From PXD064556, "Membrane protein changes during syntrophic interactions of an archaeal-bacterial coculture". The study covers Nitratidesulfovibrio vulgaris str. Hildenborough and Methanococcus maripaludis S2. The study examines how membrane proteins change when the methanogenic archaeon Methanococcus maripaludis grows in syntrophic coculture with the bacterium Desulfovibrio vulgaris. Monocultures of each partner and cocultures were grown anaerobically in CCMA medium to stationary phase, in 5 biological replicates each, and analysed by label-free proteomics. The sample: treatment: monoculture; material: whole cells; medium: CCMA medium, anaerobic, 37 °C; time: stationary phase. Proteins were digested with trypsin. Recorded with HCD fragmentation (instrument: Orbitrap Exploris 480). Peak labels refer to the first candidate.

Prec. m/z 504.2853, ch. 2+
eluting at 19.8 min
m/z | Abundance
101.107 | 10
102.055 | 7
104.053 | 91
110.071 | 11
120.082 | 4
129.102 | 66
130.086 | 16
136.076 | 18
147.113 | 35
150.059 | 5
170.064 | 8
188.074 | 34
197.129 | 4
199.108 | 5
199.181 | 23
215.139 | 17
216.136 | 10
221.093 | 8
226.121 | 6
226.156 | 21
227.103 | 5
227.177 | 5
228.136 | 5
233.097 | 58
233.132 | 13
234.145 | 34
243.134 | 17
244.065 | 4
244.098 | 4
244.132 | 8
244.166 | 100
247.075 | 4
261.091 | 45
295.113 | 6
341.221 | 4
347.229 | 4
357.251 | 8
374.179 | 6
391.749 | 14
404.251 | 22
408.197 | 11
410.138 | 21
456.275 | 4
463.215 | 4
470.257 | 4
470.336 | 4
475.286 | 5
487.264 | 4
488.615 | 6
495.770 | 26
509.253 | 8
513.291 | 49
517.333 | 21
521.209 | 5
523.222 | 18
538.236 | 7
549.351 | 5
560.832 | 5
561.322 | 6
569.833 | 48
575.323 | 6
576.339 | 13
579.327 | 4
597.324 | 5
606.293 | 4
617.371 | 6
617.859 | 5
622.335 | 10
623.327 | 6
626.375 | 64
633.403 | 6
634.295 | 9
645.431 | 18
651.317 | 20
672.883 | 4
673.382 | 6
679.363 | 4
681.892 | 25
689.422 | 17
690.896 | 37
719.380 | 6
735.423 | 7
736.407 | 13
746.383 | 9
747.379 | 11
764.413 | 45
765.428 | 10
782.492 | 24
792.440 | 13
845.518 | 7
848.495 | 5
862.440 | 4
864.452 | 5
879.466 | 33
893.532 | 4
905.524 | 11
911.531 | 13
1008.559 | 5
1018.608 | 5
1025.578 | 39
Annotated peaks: 244.17 y2; 104.05 imm(M); 129.10 y1-H2O; 764.41 b6; 147.11 y1; 879.47 y7; 495.77 p-NH3++; 410.14 int DMY; 226.16 y2-H2O; 651.32 b5; 136.08 imm(Y); 523.22 int DMYL; 130.09 y1-NH3; 736.41 a6; 747.38 b6-NH3; 408.20 int MYL; 216.14 a2; 101.11 a1; 634.30 b5-NH3; 746.38 b6-H2O; 244.13 b2; 357.25 y3; 538.24 b4; 623.33 a5; 226.12 b2-H2O; 633.40 y5; 521.21 b4-NH3; 227.10 b2-NH3; 470.34 y4; 862.44 y7-NH3
Candidates:
1) KDMYLLPK (almost certain)
Elemental formula: C47H78N10O12S
Cleavages seen: 7 of 7
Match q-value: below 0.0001
Protein: Threonine--tRNA ligase (thrS, Q6M057)
Taxon: Methanococcus maripaludis
Probably co-isolated: MELINEHKIGISK (3+, m/z 504.61): 234.15 y2; 261.09 b2; 347.23 y3; 374.18 b3; 404.25 y4; 487.26 b4; 645.43 y6; 782.49 y7; 911.53 y8; 1025.58 y9